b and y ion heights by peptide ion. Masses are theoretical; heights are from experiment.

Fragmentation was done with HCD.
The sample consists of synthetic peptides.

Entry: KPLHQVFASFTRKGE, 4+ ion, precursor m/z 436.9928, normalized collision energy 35
148.06 100.0 "y1"
205.08 12.0 "y2"
226.15 5.0 "b2"
238.65 19.0 "b4 2+"
295.67 8.0 "y5 2+"
302.68 22.0 "b5 2+"
333.18 17.0 "y3"
339.24 9.0 "b3"
352.22 10.0 "b6 2+"
369.20 28.0 "y6 2+"
381.20 2.0 "y10 3+"
412.72 73.0 "y7 2+"
425.75 6.0 "b7 2+"
448.24 63.0 "y8 2+"
469.58 61.0 "y12 3+"
489.28 19.0 "y4"
507.27 13.0 "y13 3+"
521.77 64.0 "y9 2+"
533.30 7.0 "b14 3+"
539.62 33.0 "y14 3+"
571.30 19.0 "y10 2+"
578.32 2.0 "b10 2+"
590.33 77.0 "y5"
604.36 10.0 "b5"
635.33 18.0 "y11 2+"
703.42 3.0 "b6"
703.86 32.0 "y12 2+"
737.39 51.0 "y6"
760.40 9.0 "y13 2+"
824.43 98.0 "y7"
895.46 61.0 "y8"
1042.53 25.0 "y9"
1141.60 11.0 "y10"
1269.66 2.0 "y11"

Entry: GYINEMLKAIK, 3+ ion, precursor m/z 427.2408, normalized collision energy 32
147.11 92.0 "y1"
221.09 56.0 "b2"
260.20 24.0 "y2"
286.71 2.0 "y5 2+"
331.23 52.0 "y3"
334.18 3.0 "b3"
352.23 6.0 "y6 2+"
416.75 11.0 "y7 2+"
459.33 49.0 "y4"
473.77 91.0 "y8 2+"
530.32 44.0 "y9 2+"
572.41 58.0 "y5"
703.45 100.0 "y6"
832.50 71.0 "y7"
946.54 74.0 "y8"

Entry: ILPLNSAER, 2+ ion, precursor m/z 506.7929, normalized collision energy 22
227.18 12.0 "b2"
393.71 100.0 "y7 2+"
450.25 3.0 "y8 2+"
576.27 3.0 "y5"
786.41 30.0 "y7"

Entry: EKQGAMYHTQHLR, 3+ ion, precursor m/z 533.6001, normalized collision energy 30
175.12 13.0 "y1"
258.14 6.5 "b2"
288.20 5.4 "y2"
327.69 4.3 "y5 2+"
386.20 12.0 "b3"
396.22 17.4 "y6 2+"
425.26 13.0 "y3"
477.75 9.8 "y7 2+"
543.27 14.1 "y8 2+"
553.32 15.2 "y4"
578.79 14.1 "y9 2+"
607.30 100.0 "y10 2+"
654.37 40.2 "y5"
671.33 44.6 "y11 2+"
791.43 19.6 "y6"
954.49 9.8 "y7"
1085.53 2.2 "y8"

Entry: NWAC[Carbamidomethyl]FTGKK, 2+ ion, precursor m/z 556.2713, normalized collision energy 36
147.11 28.0 "y1"
275.21 11.0 "y2"
301.13 25.0 "b2"
332.23 19.0 "y3"
372.17 12.0 "b3"
433.28 25.0 "y4"
499.25 2.0 "y8 2+"
580.35 20.0 "y5"
740.38 44.0 "y6"
811.41 100.0 "y7"
997.49 2.0 "y8"

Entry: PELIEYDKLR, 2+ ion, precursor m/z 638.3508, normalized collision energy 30
175.12 24.0 "y1"
227.10 91.0 "b2"
288.20 15.0 "y2"
340.19 67.0 "b3"
416.30 23.0 "y3"
453.27 12.0 "b4"
468.76 4.0 "y7 2+"
525.30 19.0 "y8 2+"
531.32 12.0 "y4"
551.29 10.0 "b9 2+"
582.31 4.0 "b5"
589.82 15.0 "y9 2+"
694.39 40.0 "y5"
745.38 3.0 "b6"
823.43 100.0 "y6"
860.40 3.0 "b7"
936.51 77.0 "y7"
1049.60 82.0 "y8"
1178.64 33.0 "y9"